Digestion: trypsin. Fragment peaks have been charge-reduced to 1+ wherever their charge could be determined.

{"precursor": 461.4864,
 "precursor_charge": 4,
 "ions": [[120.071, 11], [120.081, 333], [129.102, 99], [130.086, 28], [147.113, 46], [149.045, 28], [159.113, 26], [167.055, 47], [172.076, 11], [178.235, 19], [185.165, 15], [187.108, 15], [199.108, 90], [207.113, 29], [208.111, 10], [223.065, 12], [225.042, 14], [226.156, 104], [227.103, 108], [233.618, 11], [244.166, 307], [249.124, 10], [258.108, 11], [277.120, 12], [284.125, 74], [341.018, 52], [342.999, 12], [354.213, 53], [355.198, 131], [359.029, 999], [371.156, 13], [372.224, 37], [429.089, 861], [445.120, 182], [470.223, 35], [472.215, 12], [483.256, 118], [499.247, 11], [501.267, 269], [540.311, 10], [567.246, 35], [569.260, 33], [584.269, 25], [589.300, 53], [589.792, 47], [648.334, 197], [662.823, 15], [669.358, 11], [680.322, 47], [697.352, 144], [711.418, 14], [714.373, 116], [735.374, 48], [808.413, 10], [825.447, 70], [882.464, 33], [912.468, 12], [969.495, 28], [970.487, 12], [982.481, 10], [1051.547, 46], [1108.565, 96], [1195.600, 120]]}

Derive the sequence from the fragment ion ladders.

The 4+ precursor at m/z 461.4864 corresponds to a neutral mass of 1841.916 Da.

y ions in order from the C-terminus, measured from water plus a proton (19.018):
y1 147.113: +128.095 = K
y2 244.166: +97.053 = P
y3 372.224: +128.058 = Q
y4 501.267: +129.043 = E
y5 648.334: +147.067 = F
y6 735.374: +87.040 = S
MH+ minus the last y ion: 1107.55 = an unread stretch

From a start of one proton (1.007), the b ions read from the N-terminal end:
b2 226.156: +225.149 = a gap, perhaps K + P
b3 355.198: +129.042 = E
b4 470.223: +115.025 = D
b5 584.269: +114.046 = N
b6 697.352: +113.083 = L/I
b7 825.447: +128.095 = K
b9 1051.547: +226.100 = a gap, perhaps E + P
b10 1108.565: +57.018 = G
b11 1195.600: +87.035 = S

From these steps alone: (225.149 Da)EDNLK(226.100 Da)GSFEQPK. Leu and Ile weigh the same, so both are written L.

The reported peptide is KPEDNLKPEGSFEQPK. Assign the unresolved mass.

The gap of 225.149 is KP, calculated 225.148.
The gap of 226.100 is PE, calculated 226.095.
Whole peptide: calculated 1841.916 Da, measured 1841.916.

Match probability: 0.99
Fragment ions: y1+ at 147.113, y2+ at 244.166, y3+ at 372.224, y4+ at 501.267, y5+ at 648.334, y6+ at 735.374, b2+ at 226.156, b3+ at 355.198, b4+ at 470.223, b5+ at 584.269, b6+ at 697.352, b7+ at 825.447, b9+ at 1051.547, b10+ at 1108.565, b11+ at 1195.600, y1-H2O+ at 129.102, y1-NH3+ at 130.086, y3-H2O+ at 354.213, y4-H2O+ at 483.256, b4-NH3++ at 227.103, b5-NH3+ at 567.246, b5-NH3++ at 284.125, b6-NH3+ at 680.322, b7-NH3+ at 808.413, b11-H2O++ at 589.300, b11-NH3++ at 589.792, a6+ at 669.358, internal FE-CO at 249.124, internal EQ at 258.108, internal FE at 277.120, internal PEGS at 371.156, internal PEDNL at 569.260, imm F at 120.081